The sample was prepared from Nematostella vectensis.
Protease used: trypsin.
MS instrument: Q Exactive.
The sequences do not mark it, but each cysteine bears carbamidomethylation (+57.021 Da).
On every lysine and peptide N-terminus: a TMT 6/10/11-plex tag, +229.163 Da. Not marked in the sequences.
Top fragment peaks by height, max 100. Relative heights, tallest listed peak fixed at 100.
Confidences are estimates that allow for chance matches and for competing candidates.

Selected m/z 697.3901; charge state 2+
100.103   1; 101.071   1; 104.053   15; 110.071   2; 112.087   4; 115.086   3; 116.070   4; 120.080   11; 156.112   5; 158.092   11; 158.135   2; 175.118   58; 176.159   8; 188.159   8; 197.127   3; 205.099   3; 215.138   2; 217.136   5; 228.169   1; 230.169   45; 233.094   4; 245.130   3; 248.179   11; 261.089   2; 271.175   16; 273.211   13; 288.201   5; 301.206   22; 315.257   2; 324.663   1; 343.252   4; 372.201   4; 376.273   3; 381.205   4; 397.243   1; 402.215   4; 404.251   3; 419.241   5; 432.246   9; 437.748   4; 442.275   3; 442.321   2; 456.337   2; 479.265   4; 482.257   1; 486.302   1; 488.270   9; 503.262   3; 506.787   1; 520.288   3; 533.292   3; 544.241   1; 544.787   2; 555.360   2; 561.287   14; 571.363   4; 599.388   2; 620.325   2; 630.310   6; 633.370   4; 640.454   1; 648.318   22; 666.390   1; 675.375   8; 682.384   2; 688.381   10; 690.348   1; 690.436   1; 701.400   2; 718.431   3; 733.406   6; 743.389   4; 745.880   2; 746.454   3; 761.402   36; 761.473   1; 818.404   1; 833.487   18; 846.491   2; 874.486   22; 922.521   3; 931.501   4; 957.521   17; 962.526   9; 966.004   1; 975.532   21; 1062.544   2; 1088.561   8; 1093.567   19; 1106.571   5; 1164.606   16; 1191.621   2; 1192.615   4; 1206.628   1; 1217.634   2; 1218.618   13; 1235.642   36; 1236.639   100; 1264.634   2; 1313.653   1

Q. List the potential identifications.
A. AMESLLTMLR (99%)

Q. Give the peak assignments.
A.
Imm-M 104.053
Imm-R-NH3 112.087
y1-NH3+ 158.092
y1+ 175.118
internal LT-H2O 197.127
internal TM-CO 205.099
internal LT 215.138
internal ML-CO 217.136
cleaved tag 230.169
internal TM 233.094
internal ML 245.130
internal ME 261.089
y2-NH3+ 271.175
a1+ 273.211
y2+ 288.201
b1+ 301.206
y3-NH3+ 402.215
a2+ 404.251
y3+ 419.241
b2+ 432.246
y4-NH3+ 503.262
y4+ 520.288
a3+ 533.292
b3+ 561.287
a4+ 620.325
b4-H2O+ 630.310
y5+ 633.370
b4+ 648.318
p-H2O++ 688.381
a5+ 733.406
b5-H2O+ 743.389
y6+ 746.454
b5+ 761.402
y7+ 833.487
a6+ 846.491
b6+ 874.486
b7-H2O+ 957.521
y8+ 962.526
b7+ 975.532
b8-H2O+ 1088.561
y9+ 1093.567
b8+ 1106.571

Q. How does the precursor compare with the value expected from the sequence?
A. Computed m/z 697.3909, giving -1.1 ppm error.

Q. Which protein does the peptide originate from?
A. Selenoprotein P N-terminal domain-containing protein (NEMVEDRAFT_v1g240662, A7RTX8), residues 71 to 80.

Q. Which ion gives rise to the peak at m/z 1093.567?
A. The peak at m/z 1093.567 is assigned to y9+, which represents the last 9 residues (MESLLTMLR), charge 1+.